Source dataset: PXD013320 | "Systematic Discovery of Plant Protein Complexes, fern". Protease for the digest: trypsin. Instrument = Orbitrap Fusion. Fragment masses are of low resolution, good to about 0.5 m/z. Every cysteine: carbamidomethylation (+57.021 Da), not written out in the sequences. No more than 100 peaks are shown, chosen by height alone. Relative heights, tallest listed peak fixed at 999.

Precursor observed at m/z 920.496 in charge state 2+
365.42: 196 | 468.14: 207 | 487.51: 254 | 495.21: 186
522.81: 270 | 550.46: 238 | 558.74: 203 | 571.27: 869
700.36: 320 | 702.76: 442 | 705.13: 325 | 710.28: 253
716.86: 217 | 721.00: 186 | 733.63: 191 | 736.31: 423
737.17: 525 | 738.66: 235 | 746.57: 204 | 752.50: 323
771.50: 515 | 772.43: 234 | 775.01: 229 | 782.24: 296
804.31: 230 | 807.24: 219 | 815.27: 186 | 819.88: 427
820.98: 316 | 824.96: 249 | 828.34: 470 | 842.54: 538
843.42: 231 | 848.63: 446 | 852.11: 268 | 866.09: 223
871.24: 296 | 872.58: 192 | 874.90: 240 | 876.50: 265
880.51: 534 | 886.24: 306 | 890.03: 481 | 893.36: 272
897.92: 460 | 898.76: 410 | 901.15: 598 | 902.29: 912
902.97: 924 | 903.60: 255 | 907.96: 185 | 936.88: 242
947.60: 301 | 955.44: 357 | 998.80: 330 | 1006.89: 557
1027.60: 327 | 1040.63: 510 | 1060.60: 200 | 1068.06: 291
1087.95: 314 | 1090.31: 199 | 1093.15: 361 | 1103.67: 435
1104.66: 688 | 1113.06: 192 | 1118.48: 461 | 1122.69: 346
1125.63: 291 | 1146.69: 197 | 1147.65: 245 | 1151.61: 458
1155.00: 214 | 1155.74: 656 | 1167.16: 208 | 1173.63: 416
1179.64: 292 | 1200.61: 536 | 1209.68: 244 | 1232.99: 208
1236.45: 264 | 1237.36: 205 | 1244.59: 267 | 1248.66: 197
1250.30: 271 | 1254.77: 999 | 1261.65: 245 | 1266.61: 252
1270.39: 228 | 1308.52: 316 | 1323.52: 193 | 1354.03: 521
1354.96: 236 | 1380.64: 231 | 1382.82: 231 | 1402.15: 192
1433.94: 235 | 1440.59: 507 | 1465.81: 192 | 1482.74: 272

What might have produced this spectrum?
FPLEVVEAIAAEIGPER 0.98

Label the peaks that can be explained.
1254.77,y_12
571.27,y_5
1155.74,y_11
842.54,y_8
771.50,y_7
955.44,y_9
1122.69,b_11-18
700.36,y_6
1482.74,y_14
772.43,y_7 13C
1382.82,b_13
843.42,y_8 13C
1465.81,y_14-17

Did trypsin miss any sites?
No, none.

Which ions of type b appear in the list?
b13.

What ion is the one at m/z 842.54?
Identity of m/z 842.54: y_8 - the last 8 residues (AAEIGPER), charge 1+.